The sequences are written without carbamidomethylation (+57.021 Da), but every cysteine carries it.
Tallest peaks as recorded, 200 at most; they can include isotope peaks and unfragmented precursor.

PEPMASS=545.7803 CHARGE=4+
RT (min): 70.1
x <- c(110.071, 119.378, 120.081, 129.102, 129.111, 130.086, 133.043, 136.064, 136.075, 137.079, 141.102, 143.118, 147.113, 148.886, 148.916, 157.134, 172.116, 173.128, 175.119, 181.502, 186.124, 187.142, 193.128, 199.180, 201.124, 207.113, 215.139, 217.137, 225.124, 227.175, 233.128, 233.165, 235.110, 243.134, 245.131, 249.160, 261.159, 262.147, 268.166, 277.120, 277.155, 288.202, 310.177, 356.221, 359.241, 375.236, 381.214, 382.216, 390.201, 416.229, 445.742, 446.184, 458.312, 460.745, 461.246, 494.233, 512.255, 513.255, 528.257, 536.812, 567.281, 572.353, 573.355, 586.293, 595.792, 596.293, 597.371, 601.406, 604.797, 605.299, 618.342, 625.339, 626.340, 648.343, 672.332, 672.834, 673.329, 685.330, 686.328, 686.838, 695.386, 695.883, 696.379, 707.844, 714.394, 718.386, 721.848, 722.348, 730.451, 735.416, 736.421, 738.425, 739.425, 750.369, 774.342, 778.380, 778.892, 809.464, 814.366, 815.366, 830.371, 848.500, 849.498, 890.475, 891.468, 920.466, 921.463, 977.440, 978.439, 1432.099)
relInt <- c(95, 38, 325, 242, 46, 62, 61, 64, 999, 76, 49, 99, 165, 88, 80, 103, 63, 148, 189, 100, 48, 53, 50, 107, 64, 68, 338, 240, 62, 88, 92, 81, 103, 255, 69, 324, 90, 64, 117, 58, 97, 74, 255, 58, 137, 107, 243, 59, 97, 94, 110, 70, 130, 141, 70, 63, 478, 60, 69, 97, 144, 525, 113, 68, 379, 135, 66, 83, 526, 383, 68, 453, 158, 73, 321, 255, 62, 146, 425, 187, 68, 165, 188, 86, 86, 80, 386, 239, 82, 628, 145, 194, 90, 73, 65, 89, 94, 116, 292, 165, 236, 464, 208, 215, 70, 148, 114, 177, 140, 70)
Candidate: KGPGICHGISGSGYALLMAYK
Chance of being right: 0.99
PTMs: only the fixed ones; Molecular formula: C97H154N26O27S2; Calculated monoisotopic mass: 2179.0918 Da; Explained intensity: 39%; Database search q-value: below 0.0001; Protein match: Lanthionine synthetase C family protein (TGME49_213730, S8FC38); Position in protein: 338-358; Measured neutral mass: 2179.092 Da
Peaks accounted for: imm(H) (110.071), y1-H2O+ (129.102), y1-NH3+ (130.086), imm(C(cam)) (133.043), imm(Y) (136.075), imm(Y) isotope (137.079), y1+ (147.113), b2+ (186.124), internal-PGI (268.166), y2+ (310.177), y3+ (381.214), y3+ isotope (382.216), b9++ (460.745), b9++ isotope (461.246), y4+ (512.255), y4+ isotope (513.255), b12-H2O++ (567.281), b13-H2O++ (595.792), b13-H2O++ isotope (596.293), b13++ (604.797), b13++ isotope (605.299), y5+ (625.339), y5+ isotope (626.340), b14++ (686.328), b15++ (721.848), b15++ isotope (722.348), y6+ (738.425), y6+ isotope (739.425), b7+ (750.369), y7+ (809.464)

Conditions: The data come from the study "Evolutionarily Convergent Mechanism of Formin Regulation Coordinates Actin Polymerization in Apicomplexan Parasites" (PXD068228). The sample was taken from Toxoplasma gondii ME49. Sample conditions: strain: ME49; extract: in-gel tryptic digest. Digestion of the proteins employed trypsin. Mass spectrometer: Orbitrap Eclipse.